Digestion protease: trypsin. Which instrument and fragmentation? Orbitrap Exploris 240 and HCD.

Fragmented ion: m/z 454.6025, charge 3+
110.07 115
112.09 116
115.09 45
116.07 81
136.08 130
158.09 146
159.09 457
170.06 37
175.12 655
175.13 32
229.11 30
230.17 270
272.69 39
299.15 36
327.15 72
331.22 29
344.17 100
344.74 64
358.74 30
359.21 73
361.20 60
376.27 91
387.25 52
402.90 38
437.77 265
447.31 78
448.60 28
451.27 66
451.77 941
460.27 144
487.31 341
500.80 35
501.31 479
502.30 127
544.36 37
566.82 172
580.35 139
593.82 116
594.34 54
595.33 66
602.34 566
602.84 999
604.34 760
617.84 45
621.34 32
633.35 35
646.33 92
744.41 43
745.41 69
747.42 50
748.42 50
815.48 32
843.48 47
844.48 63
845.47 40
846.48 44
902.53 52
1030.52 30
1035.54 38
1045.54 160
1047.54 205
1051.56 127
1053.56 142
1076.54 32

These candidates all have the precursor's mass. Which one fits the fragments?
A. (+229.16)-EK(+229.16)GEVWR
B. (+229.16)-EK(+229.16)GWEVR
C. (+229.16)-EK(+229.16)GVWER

(A)
Matches among the b and y ions: 12 for A, 7 for B and 7 for C.

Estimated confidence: high
Identified fragments: Imm-R-NH3 = 112.09, y1-NH3 = 158.09, Imm-W = 159.09, y1 = 175.12, cleaved tag = 230.17, a1 = 331.22, y2-NH3 = 344.17, b2^2+ = 358.74, b1 = 359.21, y2 = 361.20, b3^2+ = 387.25, precursor-H2O^3+ = 448.60, b4^2+ = 451.77, y3 = 460.27, b5^2+ = 501.31, y6^2+ = 502.30, b6^2+ = 594.34, y5 = 646.33, b4 = 902.53